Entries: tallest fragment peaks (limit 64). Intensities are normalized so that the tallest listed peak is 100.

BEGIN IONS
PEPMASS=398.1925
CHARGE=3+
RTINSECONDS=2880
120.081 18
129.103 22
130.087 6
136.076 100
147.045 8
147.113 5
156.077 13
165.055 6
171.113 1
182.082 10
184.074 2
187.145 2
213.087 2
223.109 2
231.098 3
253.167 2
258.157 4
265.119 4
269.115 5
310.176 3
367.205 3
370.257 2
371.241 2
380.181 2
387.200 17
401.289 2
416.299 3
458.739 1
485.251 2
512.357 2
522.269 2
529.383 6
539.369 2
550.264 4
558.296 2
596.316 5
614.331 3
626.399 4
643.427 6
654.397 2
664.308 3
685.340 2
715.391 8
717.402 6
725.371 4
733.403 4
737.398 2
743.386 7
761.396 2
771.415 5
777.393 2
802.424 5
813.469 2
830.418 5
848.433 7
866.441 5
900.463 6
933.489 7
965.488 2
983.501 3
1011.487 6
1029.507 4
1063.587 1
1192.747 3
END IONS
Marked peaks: {"y1 +Y": 182.082, "y2 +S": 269.115, "y6": 771.415, "y7 +E": 900.463, "y8 +E": 1029.507, "b6": 777.393, "b8 +FS": 1011.487, "a2": 265.119, "a8": 983.501, "immonium F": 120.081, "immonium Y": 136.076}
Rank 1: YEEARKFSY
Match confidence: 99%
Calculated monoisotopic mass: 1191.5560 Da | Backbone bonds with an ion: 6 of 8 | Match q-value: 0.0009 | Measured neutral mass: 1191.556 Da | Order not fixed by the main ion series: A4-K6

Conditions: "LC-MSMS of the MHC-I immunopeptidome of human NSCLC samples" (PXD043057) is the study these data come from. Sample organism: Homo sapiens. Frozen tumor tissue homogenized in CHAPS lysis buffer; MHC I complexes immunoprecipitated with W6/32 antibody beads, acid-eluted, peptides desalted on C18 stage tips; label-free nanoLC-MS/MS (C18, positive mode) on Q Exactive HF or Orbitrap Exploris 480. Sample details: material: lung tumor tissue; clinical group: non-small cell lung carcinoma; extract: MHC class I immunoprecipitation (W6/32), eluted peptides. Proteolytic digestion was not part of the sample preparation.